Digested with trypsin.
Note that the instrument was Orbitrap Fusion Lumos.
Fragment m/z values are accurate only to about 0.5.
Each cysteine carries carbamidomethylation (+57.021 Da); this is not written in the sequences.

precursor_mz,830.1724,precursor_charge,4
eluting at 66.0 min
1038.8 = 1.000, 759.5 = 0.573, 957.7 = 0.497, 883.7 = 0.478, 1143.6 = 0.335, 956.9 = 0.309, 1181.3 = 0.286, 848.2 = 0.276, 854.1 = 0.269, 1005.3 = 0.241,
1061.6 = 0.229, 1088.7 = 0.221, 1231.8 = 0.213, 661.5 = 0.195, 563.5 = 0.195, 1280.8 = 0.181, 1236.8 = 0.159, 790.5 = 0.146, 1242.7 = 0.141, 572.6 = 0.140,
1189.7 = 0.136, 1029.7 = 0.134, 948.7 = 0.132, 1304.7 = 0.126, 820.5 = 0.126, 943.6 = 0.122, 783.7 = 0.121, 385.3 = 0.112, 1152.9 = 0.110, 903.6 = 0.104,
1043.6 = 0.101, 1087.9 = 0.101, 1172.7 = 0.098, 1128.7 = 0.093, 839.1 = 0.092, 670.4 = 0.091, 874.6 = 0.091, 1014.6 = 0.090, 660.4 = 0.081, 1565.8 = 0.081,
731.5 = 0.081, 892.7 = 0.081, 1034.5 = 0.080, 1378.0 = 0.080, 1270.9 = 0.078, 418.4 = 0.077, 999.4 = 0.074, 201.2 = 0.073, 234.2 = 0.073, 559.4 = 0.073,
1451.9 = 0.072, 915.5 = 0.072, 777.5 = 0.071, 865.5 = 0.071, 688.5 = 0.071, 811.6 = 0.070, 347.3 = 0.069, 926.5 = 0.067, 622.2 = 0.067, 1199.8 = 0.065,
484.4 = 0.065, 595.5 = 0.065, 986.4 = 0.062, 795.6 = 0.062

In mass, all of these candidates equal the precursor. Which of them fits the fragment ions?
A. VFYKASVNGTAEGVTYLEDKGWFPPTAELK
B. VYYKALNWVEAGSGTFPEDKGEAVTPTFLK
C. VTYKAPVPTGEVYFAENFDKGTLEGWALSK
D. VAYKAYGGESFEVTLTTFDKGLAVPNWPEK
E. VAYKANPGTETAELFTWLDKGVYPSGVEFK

C
b and y ions matched in the spectrum: 5 for A, 6 for B, 35 for C, 5 for D and 2 for E.

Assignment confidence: confident
Ion assignments: b2 (201.2) | y2 (234.2) | y3 (347.3) | y4 (418.4) | b5 or b11-H2O^2 (563.5) | b11^2 (572.6) | y11^2 (595.5) | b6 (660.4) | y6 (661.5) | a7 (731.5) | b7 (759.5) | y14^2 (783.7) | y7 (790.5) | y15-H2O^2 (839.1) | y15^2 (848.2) | y23^3 (854.1) | y16-H2O^2 (874.6) | y16^2 (883.7) | y8 (903.6) | y17^2 (956.9) | b10 (1014.6) | y18-H2O^2 (1029.7) | y18^2 (1038.8) | y10-H2O (1043.6) | y10 (1061.6) | y19^2 (1087.9) | b11 (1143.6) | y20^2 (1152.9) | y21^2 (1181.3) | y11 (1189.7) | y22^2 (1231.8) | b12 (1242.7) | y12 (1304.7) | y13 (1451.9) | y14 (1565.8)